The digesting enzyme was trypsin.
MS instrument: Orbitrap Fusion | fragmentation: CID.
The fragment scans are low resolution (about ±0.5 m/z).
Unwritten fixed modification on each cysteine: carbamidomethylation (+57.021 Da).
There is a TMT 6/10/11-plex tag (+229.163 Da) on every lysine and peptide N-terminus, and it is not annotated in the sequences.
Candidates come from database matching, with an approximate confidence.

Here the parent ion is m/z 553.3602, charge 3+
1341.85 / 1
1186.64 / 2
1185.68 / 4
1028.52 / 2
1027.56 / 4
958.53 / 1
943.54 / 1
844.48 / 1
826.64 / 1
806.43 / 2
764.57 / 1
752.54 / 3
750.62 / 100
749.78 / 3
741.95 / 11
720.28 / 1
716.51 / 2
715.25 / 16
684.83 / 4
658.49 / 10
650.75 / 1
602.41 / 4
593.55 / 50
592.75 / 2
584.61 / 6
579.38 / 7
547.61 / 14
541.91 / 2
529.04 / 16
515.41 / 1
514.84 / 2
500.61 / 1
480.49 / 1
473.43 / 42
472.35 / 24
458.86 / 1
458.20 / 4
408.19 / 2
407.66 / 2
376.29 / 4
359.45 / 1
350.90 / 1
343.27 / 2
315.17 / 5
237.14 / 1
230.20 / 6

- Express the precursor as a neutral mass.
  The neutral mass is 1657.059 Da, from (m/z − 1.00728) × 3.

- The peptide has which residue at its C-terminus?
  It is lysine (K).

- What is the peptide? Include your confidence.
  {"IKNELEPK": 0.99}

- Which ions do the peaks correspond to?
  593.55,b6 2+
473.43,y2
472.35,b4 2+
529.04,b5 2+
547.61,p-H2O 3+
658.49,y7 2+
584.61,b6-H2O 2+
315.17,a1
602.41,y3
1185.68,b6
376.29,y1
343.27,b1
1186.64,b6 isotope
958.53,y6
844.48,y5

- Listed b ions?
  b1, b4, b5 and b6.